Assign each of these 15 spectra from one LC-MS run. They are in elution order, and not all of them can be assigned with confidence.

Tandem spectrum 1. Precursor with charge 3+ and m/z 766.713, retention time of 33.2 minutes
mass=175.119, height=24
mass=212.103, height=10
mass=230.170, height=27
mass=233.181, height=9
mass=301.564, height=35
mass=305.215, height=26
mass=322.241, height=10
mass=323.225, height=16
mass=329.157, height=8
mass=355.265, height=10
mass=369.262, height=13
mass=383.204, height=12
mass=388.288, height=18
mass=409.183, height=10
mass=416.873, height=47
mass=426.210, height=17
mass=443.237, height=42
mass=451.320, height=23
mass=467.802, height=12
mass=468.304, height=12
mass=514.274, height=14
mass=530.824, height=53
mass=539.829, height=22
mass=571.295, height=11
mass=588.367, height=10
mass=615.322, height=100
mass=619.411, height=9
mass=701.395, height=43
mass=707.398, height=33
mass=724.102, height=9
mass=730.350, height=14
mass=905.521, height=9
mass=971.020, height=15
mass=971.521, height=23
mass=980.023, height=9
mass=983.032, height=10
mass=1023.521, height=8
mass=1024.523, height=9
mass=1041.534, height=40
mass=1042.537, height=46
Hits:
* [TMTpro]-K[TMTpro]QS[Phospho]GS[Phospho]PTLDTAPNGR isolated at M+1 [very likely]
Modified residues: a TMTpro tag on the N-terminus, a TMTpro tag on K1, phosphorylation on S3 and phosphorylation on S5
Fragment annotation:
mz,ion
175.119,y1
305.215,tag ion
329.157,y3-NH3
369.262,b1++
426.210,y4-NH3
443.237,y4
467.802,b3-H3PO4++
468.304,b3-H3PO4++ 13C
514.274,y5
615.322,y6
730.350,y7
1023.521,y10-H2O
1024.523,y10-H2O 13C
1041.534,y10
1042.537,y10 13C

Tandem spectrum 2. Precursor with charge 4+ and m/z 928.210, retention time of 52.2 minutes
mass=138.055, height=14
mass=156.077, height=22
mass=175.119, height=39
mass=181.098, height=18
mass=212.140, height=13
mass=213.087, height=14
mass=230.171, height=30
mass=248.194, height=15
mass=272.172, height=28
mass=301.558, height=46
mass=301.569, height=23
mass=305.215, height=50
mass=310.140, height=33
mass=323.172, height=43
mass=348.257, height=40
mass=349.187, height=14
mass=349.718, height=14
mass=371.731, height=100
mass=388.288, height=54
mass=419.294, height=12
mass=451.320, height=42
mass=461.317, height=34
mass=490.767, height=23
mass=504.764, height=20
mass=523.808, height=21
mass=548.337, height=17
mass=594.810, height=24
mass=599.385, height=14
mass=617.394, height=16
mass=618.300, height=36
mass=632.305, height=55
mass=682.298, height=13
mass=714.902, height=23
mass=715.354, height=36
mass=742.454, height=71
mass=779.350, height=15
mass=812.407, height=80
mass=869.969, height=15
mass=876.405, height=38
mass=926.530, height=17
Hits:
* [TMTpro]-RPTT[Phospho]PAPT[Phospho]PTTPPQPPDPSK[TMTpro]PPPGPM[Oxidation]QH isolated at M+1 [likely]
* [TMTpro]-RPT[Phospho]TPAPT[Phospho]PTTPPQPPDPSK[TMTpro]PPPGPM[Oxidation]QH isolated at M+1 [long shot]
* [TMTpro]-RPTT[Phospho]PAPTPTT[Phospho]PPQPPDPSK[TMTpro]PPPGPM[Oxidation]QH isolated at M+1 [long shot]
Fragment annotation, taking the likeliest candidate:
mz,ion
156.077,y1
305.215,tag ion
310.140,internal PPD
323.172,internal PPQ
349.187,internal PPPG
371.731,b4-H3PO4++
461.317,b1
504.764,b6++
594.810,b8-H3PO4++
599.385,internal PSK[TMTpro]-H2O
617.394,internal PSK[TMTpro]
618.300,y6-CH4SO
632.305,internal PPQPPD
682.298,y6
715.354,y7-CH4SO
742.454,b4-H3PO4
779.350,y7
812.407,y8-CH4SO
876.405,y8
926.530,internal PPDPSK[TMTpro]

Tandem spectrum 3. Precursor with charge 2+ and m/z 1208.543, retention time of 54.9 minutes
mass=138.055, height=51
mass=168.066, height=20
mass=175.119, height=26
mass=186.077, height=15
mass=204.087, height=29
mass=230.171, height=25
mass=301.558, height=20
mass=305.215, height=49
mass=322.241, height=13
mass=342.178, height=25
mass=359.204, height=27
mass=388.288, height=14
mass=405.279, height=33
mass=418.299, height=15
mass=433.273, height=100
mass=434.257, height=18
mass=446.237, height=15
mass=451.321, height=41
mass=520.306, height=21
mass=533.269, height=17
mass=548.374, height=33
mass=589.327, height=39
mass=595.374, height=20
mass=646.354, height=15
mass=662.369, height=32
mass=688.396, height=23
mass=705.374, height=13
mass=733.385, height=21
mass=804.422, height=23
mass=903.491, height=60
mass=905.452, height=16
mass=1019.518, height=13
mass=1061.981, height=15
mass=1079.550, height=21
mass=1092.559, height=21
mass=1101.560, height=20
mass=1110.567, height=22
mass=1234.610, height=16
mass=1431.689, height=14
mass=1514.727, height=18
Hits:
* [TMTpro]-QSS[Phospho]VTSQS[Phospho]QDVASLSSPSR isolated at M+1 [toss-up]
* [TMTpro]-QSS[Phospho]VTS[Phospho]QSQDVASLSSPSR isolated at M+1 [long shot]
* [TMTpro]-QSS[Phospho]VT[Phospho]SQSQDVASLSSPSR isolated at M+1 [long shot]
Fragment annotation, taking the likeliest candidate:
mz,ion
175.119,y1
305.215,tag ion
342.178,y3-NH3
359.204,y3
405.279,a1
433.273,b1
446.237,y4
520.306,b2
533.269,y5
589.327,b3-H3PO4
646.354,y6
688.396,b4-H3PO4
733.385,y7
804.422,y8
903.491,y9

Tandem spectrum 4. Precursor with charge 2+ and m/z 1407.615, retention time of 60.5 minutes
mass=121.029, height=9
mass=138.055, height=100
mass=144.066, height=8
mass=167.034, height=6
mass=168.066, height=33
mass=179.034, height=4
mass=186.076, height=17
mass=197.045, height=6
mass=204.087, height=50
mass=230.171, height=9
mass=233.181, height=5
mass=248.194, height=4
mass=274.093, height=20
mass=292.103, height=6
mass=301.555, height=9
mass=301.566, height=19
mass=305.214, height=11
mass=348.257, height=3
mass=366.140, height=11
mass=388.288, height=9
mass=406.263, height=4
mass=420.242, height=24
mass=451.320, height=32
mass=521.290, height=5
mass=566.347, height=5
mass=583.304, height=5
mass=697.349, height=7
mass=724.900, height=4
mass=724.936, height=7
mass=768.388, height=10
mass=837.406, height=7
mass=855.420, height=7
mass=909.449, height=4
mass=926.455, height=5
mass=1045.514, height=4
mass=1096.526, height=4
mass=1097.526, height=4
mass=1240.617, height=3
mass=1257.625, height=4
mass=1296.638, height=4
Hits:
* [TMTpro]-DYNASASTIS[Phospho]PPSS[Phospho]M[Oxidation]EEDK[TMTpro] isolated at M+1 [long shot]
* [TMTpro]-DYNASASTIS[Phospho]PPS[Phospho]SM[Oxidation]EEDK[TMTpro] isolated at M+1 [long shot]
* [TMTpro]-DYNASAS[Phospho]TISPPSS[Phospho]M[Oxidation]EEDK[TMTpro] isolated at M+1 [long shot]
* [TMTpro]-DYNASAS[Phospho]TISPPS[Phospho]SM[Oxidation]EEDK[TMTpro] isolated at M+1 [long shot]
Fragment annotation, taking the likeliest candidate:
mz,ion
305.214,tag ion
420.242,b1
451.320,y1
566.347,y2
583.304,b2
697.349,b3
768.388,b4
837.406,b5-H2O
855.420,b5
926.455,b6
1096.526,b8-H2O
1097.526,b8-H2O 13C
1296.638,b10-H3PO4

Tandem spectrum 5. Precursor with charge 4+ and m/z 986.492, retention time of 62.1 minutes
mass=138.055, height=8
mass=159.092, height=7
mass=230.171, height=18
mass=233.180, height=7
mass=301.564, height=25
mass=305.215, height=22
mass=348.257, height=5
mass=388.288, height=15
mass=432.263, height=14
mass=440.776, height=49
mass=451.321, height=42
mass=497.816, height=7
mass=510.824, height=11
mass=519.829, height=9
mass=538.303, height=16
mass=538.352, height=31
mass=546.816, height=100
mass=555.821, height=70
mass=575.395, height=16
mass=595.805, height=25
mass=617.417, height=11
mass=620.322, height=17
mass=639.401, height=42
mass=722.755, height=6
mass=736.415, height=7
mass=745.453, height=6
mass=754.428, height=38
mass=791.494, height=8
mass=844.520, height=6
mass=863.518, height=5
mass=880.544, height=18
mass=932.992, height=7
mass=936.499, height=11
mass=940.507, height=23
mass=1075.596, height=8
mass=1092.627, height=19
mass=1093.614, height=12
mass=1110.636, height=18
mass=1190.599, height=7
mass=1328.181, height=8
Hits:
* [TMTpro]-RRPPS[Phospho]PDPNTK[TMTpro]VS[Phospho]EEAESQQWDTSK[TMTpro] isolated at M+1 [long shot]
* [TMTpro]-RRPPS[Phospho]PDPNTK[TMTpro]VSEEAES[Phospho]QQWDTSK[TMTpro] isolated at M+1 [long shot]
* [TMTpro]-RRPPS[Phospho]PDPNT[Phospho]K[TMTpro]VSEEAESQQWDTSK[TMTpro] isolated at M+1 [long shot]
Fragment annotation, taking the likeliest candidate:
mz,ion
159.092,Imm-W
305.215,tag ion
440.776,b5-H3PO4++
451.321,y1
538.352,y2
546.816,b7-H3PO4++
595.805,b7++
617.417,b2
639.401,y3
736.415,y4-H2O
745.453,internal PNTK[TMTpro]
754.428,y4
844.520,internal PNTK[TMTpro]V
880.544,b5-H3PO4
940.507,y5
1092.627,b7-H3PO4
1190.599,b7

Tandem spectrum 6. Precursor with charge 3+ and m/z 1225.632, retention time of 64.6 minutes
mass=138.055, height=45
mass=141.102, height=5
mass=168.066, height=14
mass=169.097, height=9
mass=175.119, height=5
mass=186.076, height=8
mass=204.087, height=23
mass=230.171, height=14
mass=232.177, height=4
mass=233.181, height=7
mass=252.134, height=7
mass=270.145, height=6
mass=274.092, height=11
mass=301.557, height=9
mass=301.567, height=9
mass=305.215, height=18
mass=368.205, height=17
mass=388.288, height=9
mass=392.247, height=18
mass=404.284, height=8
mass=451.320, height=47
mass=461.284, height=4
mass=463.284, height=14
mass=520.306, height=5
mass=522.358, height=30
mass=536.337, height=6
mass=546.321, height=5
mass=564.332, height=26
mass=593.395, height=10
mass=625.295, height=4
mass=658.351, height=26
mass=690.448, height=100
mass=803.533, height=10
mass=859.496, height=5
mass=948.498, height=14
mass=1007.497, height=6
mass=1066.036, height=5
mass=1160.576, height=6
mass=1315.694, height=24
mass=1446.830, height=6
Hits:
* [TMTpro]-SATPATDGRAT[Phospho]PATEESTVPATQSSALPAAK[TMTpro] isolated at M+2 [very likely]
Modified residues: a TMTpro tag on the N-terminus, phosphorylation on T11 and a TMTpro tag on K31
Fragment annotation:
mz,ion
141.102,internal PA-CO
169.097,internal PA
252.134,internal ATP-H2O
270.145,internal ATP
305.215,tag ion
392.247,b1
451.320,y1
463.284,b2
522.358,y2
536.337,a3
546.321,b3-H2O
564.332,b3
593.395,y3
658.351,b11-H3PO4++
690.448,y4
803.533,y5
948.498,b7
1315.694,b11-H3PO4

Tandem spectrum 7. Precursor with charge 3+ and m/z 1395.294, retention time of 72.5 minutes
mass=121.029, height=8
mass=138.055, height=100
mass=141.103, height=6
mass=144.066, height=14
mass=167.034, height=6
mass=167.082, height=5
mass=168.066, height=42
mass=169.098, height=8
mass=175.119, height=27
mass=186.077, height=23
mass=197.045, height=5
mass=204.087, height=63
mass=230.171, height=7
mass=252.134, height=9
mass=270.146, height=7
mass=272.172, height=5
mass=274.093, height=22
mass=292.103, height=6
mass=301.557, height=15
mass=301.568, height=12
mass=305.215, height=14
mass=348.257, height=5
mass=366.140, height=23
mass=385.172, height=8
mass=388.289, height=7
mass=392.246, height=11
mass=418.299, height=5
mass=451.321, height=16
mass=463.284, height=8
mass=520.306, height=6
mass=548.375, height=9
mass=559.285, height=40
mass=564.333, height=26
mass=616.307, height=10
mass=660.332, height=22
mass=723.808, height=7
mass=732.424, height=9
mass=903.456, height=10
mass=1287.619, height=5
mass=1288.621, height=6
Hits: unidentified

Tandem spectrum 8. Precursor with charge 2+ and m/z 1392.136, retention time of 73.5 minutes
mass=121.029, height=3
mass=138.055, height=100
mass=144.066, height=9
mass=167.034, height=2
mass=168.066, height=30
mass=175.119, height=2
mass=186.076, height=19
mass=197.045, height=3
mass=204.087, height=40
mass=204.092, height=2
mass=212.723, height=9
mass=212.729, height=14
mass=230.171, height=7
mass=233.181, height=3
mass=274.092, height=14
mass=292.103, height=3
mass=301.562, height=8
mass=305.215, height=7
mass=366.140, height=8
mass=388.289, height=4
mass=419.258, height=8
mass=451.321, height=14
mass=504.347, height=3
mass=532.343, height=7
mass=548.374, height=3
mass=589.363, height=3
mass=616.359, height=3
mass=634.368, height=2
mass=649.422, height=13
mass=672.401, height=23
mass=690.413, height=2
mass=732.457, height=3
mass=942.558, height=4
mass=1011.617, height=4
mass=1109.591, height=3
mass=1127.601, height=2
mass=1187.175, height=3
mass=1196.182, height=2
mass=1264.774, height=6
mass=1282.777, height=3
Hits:
* [TMTpro]-NLGTPT[Phospho]S[Phospho]ST[Phospho]PRPSIT[Phospho]PTK[TMTpro] [long shot]
* [TMTpro]-NLGTPT[Phospho]SS[Phospho]T[Phospho]PRPSIT[Phospho]PTK[TMTpro] [long shot]
* [TMTpro]-NLGTPTS[Phospho]S[Phospho]T[Phospho]PRPSIT[Phospho]PTK[TMTpro] [long shot]
* [TMTpro]-NLGT[Phospho]PTS[Phospho]ST[Phospho]PRPSIT[Phospho]PTK[TMTpro] [long shot]
Fragment annotation, taking the likeliest candidate:
mz,ion
305.215,tag ion
419.258,b1
451.321,y1
504.347,a2
532.343,b2
589.363,b3
649.422,y3
672.401,b4-H2O
690.413,b4
732.457,y4-H3PO4
1109.591,y7-H2O
1127.601,y7
1282.777,y9-H3PO4

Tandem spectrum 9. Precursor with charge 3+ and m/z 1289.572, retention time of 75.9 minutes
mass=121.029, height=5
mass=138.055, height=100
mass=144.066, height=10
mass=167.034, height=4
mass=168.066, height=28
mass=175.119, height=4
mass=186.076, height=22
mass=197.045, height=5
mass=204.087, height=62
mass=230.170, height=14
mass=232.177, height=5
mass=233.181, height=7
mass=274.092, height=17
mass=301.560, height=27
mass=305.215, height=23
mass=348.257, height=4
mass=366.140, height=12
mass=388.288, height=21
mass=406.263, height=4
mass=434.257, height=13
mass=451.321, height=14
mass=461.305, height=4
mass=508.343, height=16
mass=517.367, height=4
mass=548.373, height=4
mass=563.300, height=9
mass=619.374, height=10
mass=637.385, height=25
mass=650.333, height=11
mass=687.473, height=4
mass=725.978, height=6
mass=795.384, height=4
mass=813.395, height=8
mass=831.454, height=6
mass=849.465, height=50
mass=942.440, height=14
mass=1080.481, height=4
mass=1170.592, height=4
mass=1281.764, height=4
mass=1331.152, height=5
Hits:
* [TMTpro]-EESYES[Phospho]S[Phospho]GEHES[Phospho]LTM[Oxidation]ESLK[TMTpro]PDEGK[TMTpro] [long shot]
* [TMTpro]-EESYES[Phospho]SGEHES[Phospho]LTM[Oxidation]ES[Phospho]LK[TMTpro]PDEGK[TMTpro] [long shot]
* [TMTpro]-EESYES[Phospho]S[Phospho]GEHESLTM[Oxidation]ES[Phospho]LK[TMTpro]PDEGK[TMTpro] [long shot]
* [TMTpro]-EESYES[Phospho]S[Phospho]GEHESLT[Phospho]M[Oxidation]ESLK[TMTpro]PDEGK[TMTpro] [long shot]
Fragment annotation, taking the likeliest candidate:
mz,ion
305.215,tag ion
406.263,a1
434.257,b1
451.321,y1
508.343,y2
563.300,b2
619.374,y3-H2O
637.385,y3
650.333,b3
795.384,b4-H2O
813.395,b4
831.454,y5-H2O
849.465,y5
942.440,b5
1281.764,y6

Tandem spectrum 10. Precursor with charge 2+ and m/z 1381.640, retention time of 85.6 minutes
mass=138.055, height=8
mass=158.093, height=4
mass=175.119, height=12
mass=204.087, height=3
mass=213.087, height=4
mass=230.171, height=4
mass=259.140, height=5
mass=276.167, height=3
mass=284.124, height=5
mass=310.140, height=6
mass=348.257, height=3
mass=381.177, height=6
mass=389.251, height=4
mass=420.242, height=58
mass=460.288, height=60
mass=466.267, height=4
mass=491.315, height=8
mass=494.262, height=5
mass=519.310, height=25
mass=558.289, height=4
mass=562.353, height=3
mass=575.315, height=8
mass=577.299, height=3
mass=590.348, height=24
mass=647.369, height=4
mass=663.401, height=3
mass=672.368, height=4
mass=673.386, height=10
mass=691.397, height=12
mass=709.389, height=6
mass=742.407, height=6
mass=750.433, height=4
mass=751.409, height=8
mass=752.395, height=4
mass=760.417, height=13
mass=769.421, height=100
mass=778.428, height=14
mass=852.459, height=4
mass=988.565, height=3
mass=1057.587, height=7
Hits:
* [TMTpro]-DVATSPIS[Phospho]PTENNTT[Phospho]PPDALTR isolated at M+1 [very likely]
* [TMTpro]-DVATSPISPT[Phospho]ENNTT[Phospho]PPDALTR isolated at M+1 [long shot]
Modified residues: a TMTpro tag on the N-terminus, phosphorylation on S8 and phosphorylation on T15
Fragment annotation, taking the likeliest candidate:
mz,ion
158.093,y1-NH3
175.119,y1
213.087,internal PD
259.140,y2-NH3
276.167,y2
284.124,internal PDA
310.140,internal PPD
381.177,internal PPDA
389.251,y3
420.242,b1
460.288,y4
491.315,a2
494.262,internal PPDAL
519.310,b2
558.289,y5-NH3
562.353,a3
575.315,y5
590.348,b3
663.401,a4
672.368,y6
673.386,b4-H2O
691.397,b4
750.433,a5
751.409,y7-H2O
752.395,y7-NH3
760.417,b5-H2O
769.421,y7
778.428,b5
852.459,y8-H3PO4
988.565,b7
1057.587,b8-H3PO4

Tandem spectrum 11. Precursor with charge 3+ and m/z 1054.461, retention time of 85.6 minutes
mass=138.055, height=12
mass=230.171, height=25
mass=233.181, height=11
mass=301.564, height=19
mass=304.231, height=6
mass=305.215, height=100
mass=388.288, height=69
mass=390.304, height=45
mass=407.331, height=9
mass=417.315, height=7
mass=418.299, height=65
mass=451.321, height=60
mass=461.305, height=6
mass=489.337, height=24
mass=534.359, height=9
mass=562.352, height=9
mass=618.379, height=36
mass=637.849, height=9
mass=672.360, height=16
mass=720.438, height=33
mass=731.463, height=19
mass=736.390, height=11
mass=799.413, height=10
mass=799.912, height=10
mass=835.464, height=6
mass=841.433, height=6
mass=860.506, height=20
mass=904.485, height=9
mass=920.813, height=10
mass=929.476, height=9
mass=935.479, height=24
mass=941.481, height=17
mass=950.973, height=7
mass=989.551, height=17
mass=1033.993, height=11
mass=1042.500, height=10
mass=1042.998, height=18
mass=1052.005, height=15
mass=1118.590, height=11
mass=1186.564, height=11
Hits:
* [TMTpro]-IAELEEERS[Phospho]QGSTS[Phospho]NS[Phospho]DWM[Oxidation]K[TMTpro] [long shot]
* [TMTpro]-IAELEEERS[Phospho]QGST[Phospho]SNS[Phospho]DWM[Oxidation]K[TMTpro] [long shot]
* [TMTpro]-IAELEEERS[Phospho]QGS[Phospho]TSNS[Phospho]DWM[Oxidation]K[TMTpro] [long shot]
* [TMTpro]-IAELEEERS[Phospho]QGST[Phospho]S[Phospho]NSDWM[Oxidation]K[TMTpro] [long shot]
Fragment annotation, taking the likeliest candidate:
mz,ion
305.215,tag ion
390.304,a1
418.299,b1
451.321,y1
489.337,b2
534.359,y2-CH4SO
618.379,b3
637.849,b8++
672.360,b9-H3PO4++
720.438,y3-CH4SO
731.463,b4
736.390,b10-H3PO4++
835.464,y4-CH4SO
860.506,b5
989.551,b6
1118.590,b7

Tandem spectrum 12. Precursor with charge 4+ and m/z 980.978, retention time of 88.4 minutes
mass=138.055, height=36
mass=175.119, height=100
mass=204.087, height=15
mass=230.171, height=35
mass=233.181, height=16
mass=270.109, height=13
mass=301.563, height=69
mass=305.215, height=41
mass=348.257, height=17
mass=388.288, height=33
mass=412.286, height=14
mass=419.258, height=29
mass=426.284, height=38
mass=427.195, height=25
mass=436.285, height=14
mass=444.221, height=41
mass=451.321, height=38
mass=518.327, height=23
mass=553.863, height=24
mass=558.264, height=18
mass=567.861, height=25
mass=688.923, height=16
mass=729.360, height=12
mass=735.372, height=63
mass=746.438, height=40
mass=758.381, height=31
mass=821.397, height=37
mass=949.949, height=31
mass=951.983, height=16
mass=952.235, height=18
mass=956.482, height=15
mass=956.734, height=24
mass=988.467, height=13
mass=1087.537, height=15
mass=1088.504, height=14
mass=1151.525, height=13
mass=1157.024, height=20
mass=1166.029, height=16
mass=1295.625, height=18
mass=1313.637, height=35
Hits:
* [TMTpro]-NK[TMTpro]PSVLEDSS[Phospho]FEGAEGDRPEVTESINPGDR isolated at M+1 [toss-up]
* [TMTpro]-NK[TMTpro]PSVLEDS[Phospho]SFEGAEGDRPEVTESINPGDR isolated at M+1 [toss-up]
Fragment annotation, taking the likeliest candidate:
mz,ion
175.119,y1
270.109,internal PGD
305.215,tag ion
419.258,b1
426.284,b2++
427.195,y4-NH3
444.221,y4
518.327,b4++
558.264,y5
567.861,b5++
688.923,b7++
735.372,y13++
746.438,b8++
758.381,y7
821.397,y15++
949.949,y18++
988.467,y9
1087.537,y10
1166.029,y22-H3PO4++
1295.625,y12-H2O
1313.637,y12

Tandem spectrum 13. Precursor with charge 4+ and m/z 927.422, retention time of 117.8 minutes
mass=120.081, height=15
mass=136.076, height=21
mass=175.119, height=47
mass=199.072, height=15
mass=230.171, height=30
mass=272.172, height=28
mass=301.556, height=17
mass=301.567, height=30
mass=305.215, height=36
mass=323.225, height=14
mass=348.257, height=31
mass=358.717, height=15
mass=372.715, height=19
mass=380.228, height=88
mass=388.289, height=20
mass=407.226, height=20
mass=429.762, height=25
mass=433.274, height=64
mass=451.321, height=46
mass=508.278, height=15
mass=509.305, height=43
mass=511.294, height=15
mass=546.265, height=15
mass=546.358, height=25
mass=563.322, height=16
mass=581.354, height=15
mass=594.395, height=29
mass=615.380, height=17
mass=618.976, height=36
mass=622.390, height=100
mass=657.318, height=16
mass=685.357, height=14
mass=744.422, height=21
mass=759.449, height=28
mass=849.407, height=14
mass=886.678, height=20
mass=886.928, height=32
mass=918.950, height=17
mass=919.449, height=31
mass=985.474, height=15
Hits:
* [TMTpro]-QLS[Phospho]ESESSLEM[Oxidation]DDERYFNEMSAQGLRPR isolated at M+2 [likely]
* [TMTpro]-QLSES[Phospho]ESSLEM[Oxidation]DDERYFNEMSAQGLRPR isolated at M+2 [long shot]
Fragment annotation, taking the likeliest candidate:
mz,ion
120.081,Imm-F
136.076,Imm-Y
175.119,y1
272.172,y2
305.215,tag ion
433.274,b1
508.278,y9++
546.358,b2
581.354,y5-NH3
615.380,b3-H3PO4
685.357,a3
744.422,b4-H3PO4
918.950,y15-NH3++
919.449,y15-NH3++ 13C

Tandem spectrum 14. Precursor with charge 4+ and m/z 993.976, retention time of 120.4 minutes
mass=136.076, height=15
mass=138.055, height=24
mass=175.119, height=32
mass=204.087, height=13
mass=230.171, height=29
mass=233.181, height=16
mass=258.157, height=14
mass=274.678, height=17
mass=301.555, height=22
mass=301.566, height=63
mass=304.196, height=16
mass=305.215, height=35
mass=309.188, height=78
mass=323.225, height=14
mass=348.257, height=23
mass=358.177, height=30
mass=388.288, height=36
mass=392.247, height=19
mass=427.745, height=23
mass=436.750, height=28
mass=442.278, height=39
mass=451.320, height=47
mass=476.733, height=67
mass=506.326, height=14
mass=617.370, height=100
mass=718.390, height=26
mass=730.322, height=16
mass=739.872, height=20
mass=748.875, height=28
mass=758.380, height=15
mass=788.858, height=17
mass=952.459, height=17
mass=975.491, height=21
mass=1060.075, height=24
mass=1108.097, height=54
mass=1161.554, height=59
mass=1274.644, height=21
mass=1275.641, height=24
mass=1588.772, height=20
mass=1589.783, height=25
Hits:
* [TMTpro]-SRS[Phospho]PGT[Phospho]PAGEGSGSPPK[TMTpro]WQIGEQEFEALM[Oxidation]R isolated at M+2 [toss-up]
* [TMTpro]-SRS[Phospho]PGTPAGEGSGS[Phospho]PPK[TMTpro]WQIGEQEFEALM[Oxidation]R isolated at M+2 [long shot]
Fragment annotation, taking the likeliest candidate:
mz,ion
175.119,y1
258.157,y2-CH4SO
274.678,b2++
305.215,tag ion
309.188,b3-H3PO4++
358.177,b3++
392.247,b1
442.278,y4-CH4SO
476.733,b6-H3PO4++
617.370,b3-H3PO4
718.390,y6-CH4SO
952.459,b6-H3PO4
975.491,y8-CH4SO
1161.554,y10-CH4SO
1274.644,y11-CH4SO
1275.641,y20-NH3++
1588.772,y13-CH4SO
1589.783,y13-CH4SO 13C

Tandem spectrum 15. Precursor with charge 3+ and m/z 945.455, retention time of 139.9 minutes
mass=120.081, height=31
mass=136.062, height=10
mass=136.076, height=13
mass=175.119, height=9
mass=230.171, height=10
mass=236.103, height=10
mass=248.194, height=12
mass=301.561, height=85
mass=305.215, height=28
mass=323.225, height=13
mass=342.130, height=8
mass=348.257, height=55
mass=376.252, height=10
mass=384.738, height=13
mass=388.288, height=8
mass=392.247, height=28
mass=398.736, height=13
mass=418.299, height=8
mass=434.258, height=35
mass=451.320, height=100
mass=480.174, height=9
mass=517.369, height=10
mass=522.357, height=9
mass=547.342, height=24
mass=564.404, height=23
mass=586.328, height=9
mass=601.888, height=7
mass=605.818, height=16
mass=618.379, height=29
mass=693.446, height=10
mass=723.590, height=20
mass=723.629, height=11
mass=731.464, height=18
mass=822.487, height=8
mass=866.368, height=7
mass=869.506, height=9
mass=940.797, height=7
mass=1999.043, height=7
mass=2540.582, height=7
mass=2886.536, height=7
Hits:
* [TMTpro]-ELALS[Phospho]S[Phospho]PEDLTQDFEELK[TMTpro] isolated at M+2 [toss-up]
* [TMTpro]-ELALSS[Phospho]PEDLT[Phospho]QDFEELK[TMTpro] isolated at M+2 [long shot]
* [TMTpro]-ELALS[Phospho]SPEDLT[Phospho]QDFEELK[TMTpro] isolated at M+2 [long shot]
Fragment annotation, taking the likeliest candidate:
mz,ion
120.081,Imm-F
305.215,tag ion
342.130,internal PED
434.258,b1
451.320,y1
547.342,b2
564.404,y2
618.379,b3
693.446,y3
731.464,b4
822.487,y4

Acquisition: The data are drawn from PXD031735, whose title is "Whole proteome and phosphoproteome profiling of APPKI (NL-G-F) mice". The sample was obtained from Mus musculus. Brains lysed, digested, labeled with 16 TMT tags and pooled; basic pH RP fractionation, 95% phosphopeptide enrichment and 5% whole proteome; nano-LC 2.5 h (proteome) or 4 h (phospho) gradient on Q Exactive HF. Sample details: material: brain. The digesting enzyme was trypsin. Mass spectrometer: Q Exactive HF. Fragmentation method: HCD.